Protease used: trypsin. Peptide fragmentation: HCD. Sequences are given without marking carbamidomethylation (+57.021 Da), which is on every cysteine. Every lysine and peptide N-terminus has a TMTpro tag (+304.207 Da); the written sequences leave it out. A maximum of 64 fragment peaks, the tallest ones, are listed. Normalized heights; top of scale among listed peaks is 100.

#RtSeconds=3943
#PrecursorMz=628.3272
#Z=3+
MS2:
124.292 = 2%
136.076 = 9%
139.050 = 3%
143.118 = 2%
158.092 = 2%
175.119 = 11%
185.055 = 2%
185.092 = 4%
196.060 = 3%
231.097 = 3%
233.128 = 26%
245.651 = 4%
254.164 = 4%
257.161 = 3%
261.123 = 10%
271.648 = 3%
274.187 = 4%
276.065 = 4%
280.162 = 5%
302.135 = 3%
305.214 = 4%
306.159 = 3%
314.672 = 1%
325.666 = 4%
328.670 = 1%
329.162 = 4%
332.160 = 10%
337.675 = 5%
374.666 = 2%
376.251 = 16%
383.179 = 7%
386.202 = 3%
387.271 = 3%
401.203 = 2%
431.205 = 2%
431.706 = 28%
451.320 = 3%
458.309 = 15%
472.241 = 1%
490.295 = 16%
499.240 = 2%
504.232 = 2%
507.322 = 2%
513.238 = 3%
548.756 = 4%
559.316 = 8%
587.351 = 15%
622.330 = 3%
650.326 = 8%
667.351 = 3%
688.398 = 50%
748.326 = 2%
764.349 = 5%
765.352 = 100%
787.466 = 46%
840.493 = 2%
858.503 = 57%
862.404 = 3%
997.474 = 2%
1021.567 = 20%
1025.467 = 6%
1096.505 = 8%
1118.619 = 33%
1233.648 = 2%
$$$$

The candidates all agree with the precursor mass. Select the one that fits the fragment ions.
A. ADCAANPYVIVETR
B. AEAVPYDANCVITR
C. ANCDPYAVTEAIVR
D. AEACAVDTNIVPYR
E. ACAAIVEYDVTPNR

The answer is C. The number of matched b and y ions is 2 for A, 2 for B, 18 for C, 2 for D and 2 for E.

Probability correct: 0.99
Annotation:
mz,ion
136.076,imm Y
158.092,y1-NH3
175.119,y1
231.097,internal-TE
233.128,internal-PY-CO
257.161,y2-NH3
261.123,internal-PY
274.187,y2
276.065,internal-CD
302.135,internal-TEA
305.214,intact tag
332.160,internal-PYA
376.251,b1
387.271,y3
401.203,internal-AVTE
458.309,y4
490.295,b2
587.351,y5
650.326,b3
688.398,y6
748.326,b4-NH3
765.352,b4
787.466,y7
840.493,y8-H2O
858.503,y8
862.404,b5
997.474,a6
1021.567,y9
1025.467,b6
1096.505,b7
1118.619,y10
1233.648,y11